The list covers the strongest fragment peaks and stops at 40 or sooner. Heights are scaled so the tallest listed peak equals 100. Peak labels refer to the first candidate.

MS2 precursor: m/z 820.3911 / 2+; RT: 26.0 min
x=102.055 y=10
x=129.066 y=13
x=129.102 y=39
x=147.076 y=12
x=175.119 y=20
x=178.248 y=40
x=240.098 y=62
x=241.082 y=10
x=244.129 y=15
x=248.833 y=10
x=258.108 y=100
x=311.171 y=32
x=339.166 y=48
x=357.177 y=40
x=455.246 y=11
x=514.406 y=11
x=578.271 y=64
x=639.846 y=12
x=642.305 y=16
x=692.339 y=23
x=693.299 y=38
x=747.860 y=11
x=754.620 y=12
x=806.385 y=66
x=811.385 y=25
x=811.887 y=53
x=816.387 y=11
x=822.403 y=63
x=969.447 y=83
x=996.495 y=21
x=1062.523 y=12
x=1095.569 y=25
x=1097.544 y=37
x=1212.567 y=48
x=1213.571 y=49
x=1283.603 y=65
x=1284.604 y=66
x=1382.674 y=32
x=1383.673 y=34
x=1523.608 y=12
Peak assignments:
  175.119 y1 +R
  578.271 y4 +C(+71.04)TQ
  693.299 y5 +D
  806.385 y6 +L
  969.447 y7 +Y
  1097.544 y8 +K
  1212.567 y9 +D
  1283.603 y10 +A
  642.305 y10 2+
  1382.674 y11 +V
  258.108 b2 +EQ
  357.177 b3 +V
  240.098 b2-H2O
  241.082 b2-NH3
  339.166 b3-H2O
  816.387 b7-H2O
  102.055 a1
  811.385 prec-H2O 2+
  244.129 internal DK
  1213.571 y9 isotope
  1284.604 y10 isotope
  1383.673 y11 isotope
Likeliest peptide: EQVADKYLDC(+71.04)TQR
Posterior probability: 70%
Runners-up: something else 30%
Precursor neutral mass: 1638.768 Da

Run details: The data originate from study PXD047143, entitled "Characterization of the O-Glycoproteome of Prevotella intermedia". Source organism: Prevotella intermedia ATCC 25611 = DSM 20706. Sample details: strain: ATCC 25611. Proteolysis was carried out with trypsin. Instrument | Orbitrap Fusion Lumos.